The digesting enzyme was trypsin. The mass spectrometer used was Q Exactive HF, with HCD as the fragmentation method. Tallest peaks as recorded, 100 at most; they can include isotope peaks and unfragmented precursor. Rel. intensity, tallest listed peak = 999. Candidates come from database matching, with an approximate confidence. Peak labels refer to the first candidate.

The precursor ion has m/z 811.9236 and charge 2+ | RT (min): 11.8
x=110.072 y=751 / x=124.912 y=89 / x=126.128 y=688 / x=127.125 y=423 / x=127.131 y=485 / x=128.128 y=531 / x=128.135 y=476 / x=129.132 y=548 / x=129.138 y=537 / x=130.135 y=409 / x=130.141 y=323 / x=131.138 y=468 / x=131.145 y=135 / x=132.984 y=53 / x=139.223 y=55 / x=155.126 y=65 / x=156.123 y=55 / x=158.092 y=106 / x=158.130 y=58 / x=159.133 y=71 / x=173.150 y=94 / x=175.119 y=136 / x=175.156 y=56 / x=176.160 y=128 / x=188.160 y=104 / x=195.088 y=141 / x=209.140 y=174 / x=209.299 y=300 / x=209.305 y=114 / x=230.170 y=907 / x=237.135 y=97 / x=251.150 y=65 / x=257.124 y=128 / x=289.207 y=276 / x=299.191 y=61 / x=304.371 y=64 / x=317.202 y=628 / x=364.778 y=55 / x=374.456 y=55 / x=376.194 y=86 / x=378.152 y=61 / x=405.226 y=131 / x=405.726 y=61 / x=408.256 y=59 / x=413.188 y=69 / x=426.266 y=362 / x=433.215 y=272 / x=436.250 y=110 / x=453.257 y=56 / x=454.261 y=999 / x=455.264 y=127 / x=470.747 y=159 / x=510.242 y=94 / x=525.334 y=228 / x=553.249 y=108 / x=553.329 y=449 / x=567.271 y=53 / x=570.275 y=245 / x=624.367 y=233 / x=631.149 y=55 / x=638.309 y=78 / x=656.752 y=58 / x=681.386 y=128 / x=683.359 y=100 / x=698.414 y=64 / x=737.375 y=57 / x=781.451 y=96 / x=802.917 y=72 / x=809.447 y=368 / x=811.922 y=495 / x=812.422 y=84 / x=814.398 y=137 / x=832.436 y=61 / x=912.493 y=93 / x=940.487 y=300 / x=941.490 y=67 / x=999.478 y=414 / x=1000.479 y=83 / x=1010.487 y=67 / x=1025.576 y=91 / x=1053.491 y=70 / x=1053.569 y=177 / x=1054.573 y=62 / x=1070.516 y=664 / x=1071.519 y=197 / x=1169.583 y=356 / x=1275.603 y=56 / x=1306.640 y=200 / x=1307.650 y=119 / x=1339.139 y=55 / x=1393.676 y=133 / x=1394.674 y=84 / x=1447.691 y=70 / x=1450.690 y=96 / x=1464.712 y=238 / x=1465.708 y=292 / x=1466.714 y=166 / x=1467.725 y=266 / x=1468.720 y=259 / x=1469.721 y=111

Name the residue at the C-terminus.
It is arginine (R).

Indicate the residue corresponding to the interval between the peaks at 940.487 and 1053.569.
For a gap of 113.082, the match is leucine or isoleucine (L/I), with residue mass 113.084.

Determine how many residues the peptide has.
14 residues in total.

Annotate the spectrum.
[(175.119, "y1"), (376.194, "y4"), (433.215, "y5"), (570.275, "y6"), (683.359, "y7"), (814.398, "y8"), (999.478, "y10"), (1070.516, "y11"), (1169.583, "y12"), (1306.640, "y13"), (317.202, "b1"), (454.261, "b2"), (553.329, "b3"), (624.367, "b4"), (681.386, "b5"), (809.447, "b6"), (940.487, "b7"), (470.747, "b7 2+"), (1053.569, "b8"), (158.092, "y1-NH3"), (553.249, "y6-NH3"), (1053.491, "y11-NH3"), (436.250, "b2-H2O"), (289.207, "a1"), (426.266, "a2"), (525.334, "a3"), (781.451, "a6"), (912.493, "a7"), (1025.576, "a8"), (802.917, "precursor-H2O 2+"), (811.922, "precursor 2+"), (195.088, "int. HG"), (209.140, "int. HV-CO"), (237.135, "int. HV"), (251.150, "int. LH"), (257.124, "int. AGQ"), (110.072, "immonium H"), (230.170, "tag ion"), (126.128, "reporter ion"), (127.125, "reporter ion"), (127.131, "reporter ion"), (128.128, "reporter ion"), (128.135, "reporter ion"), (129.132, "reporter ion"), (129.138, "reporter ion"), (130.135, "reporter ion"), (130.141, "reporter ion"), (131.138, "reporter ion"), (131.145, "reporter ion"), (455.264, "b2 M+1"), (812.422, "precursor 2+ M+1"), (941.490, "b7 M+1"), (1000.479, "y10 M+1"), (1054.573, "b8 M+1"), (1071.519, "y11 M+1"), (1307.650, "y13 M+1")]

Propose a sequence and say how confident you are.
  [+229.1629]-SHVAGQMLHGGGSR	99%